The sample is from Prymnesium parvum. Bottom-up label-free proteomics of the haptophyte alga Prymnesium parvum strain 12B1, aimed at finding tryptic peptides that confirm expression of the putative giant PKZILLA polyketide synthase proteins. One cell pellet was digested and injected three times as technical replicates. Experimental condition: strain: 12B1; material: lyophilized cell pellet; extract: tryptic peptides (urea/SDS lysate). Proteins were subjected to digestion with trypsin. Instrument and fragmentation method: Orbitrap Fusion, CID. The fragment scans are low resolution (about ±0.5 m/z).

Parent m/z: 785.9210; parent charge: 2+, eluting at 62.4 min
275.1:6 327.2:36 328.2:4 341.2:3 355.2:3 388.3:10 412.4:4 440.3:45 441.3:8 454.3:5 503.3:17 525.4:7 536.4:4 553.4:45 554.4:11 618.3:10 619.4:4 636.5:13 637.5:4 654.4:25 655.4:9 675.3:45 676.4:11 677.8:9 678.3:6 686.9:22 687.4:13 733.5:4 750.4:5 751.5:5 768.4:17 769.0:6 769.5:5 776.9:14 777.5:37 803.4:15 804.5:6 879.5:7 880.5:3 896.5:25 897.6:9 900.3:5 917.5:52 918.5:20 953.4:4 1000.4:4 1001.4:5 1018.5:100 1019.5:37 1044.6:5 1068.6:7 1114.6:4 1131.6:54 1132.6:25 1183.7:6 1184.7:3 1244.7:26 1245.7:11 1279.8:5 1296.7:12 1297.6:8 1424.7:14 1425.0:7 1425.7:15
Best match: VVQIITNQGDDLQK (very high, 99%)
Molecular formula: C67H115N19O24
Calculated mass: 1569.8362 Da
Matched intensity: 86%
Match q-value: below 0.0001
From protein: AP-2 complex subunit alpha (AB1Y20_018415, A0AB34JRK4)
Residues: 455-468
Organism: Prymnesium parvum
Precursor neutral mass: 1569.827 Da
Peak annotations: {"y2": 275.1, "b3": 327.2, "y3": 388.3, "a4": 412.4, "b4": 440.3, "b4 M+1": 441.3, "y4": 503.3, "a5": 525.4, "b5-NH3": 536.4, "b5": 553.4, "b5 M+1": 554.4, "y5": 618.3, "y5 M+1": 619.4, "b6-H2O": 636.5, "b6": 654.4, "b6 M+1": 655.4, "y6": 675.3, "y6 M+1": 676.4, "y12^2": 686.9, "b7-H2O": 750.4, "b7": 768.4, "precursor-H2O^2": 776.9, "y7": 803.4, "y7 M+1": 804.5, "b8-NH3": 879.5, "b8-NH3 M+1": 880.5, "b8": 896.5, "b8 M+1": 897.6, "y8": 917.5, "y8 M+1": 918.5, "y9-H2O": 1000.4, "y9-NH3": 1001.4, "y9": 1018.5, "y9 M+1": 1019.5, "b10": 1068.6, "y10-NH3": 1114.6, "y10": 1131.6, "y10 M+1": 1132.6, "b11": 1183.7, "b11 M+1": 1184.7, "y11": 1244.7, "y11 M+1": 1245.7, "b12-NH3": 1279.8, "b12": 1296.7, "b12 M+1": 1297.6, "b13": 1424.7}